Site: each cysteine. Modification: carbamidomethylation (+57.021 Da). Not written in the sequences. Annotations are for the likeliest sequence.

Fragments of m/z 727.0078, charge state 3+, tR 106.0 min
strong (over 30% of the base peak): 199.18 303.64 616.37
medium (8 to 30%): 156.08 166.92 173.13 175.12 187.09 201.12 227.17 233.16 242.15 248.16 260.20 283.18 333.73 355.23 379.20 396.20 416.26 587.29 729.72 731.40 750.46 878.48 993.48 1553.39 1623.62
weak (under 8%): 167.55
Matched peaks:
616.37	y(5)
175.12	y(1)
878.48	y(7)
731.40	y(6)
993.48	y(8)
416.26	y(3)
Top hit: QGMQYYLSSQDFDSLLQR 90%
Modifications: none
Formula: C95H143N25O32S
Calculated mass: 2178.0052 Da
Error: -1.6 ppm
Intensity explained: 19%
Bond coverage: 6 of 17
Protein match: Mitochondrial ubiquitin ligase activator of NFKB 1 (MUL1, Q969V5)

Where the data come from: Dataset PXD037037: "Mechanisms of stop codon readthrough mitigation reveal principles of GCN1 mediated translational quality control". Organisms in this study: Caenorhabditis elegans and Homo sapiens. Protein cleavage by trypsin. The instrument was Q Exactive HF, and the fragmentation method was HCD.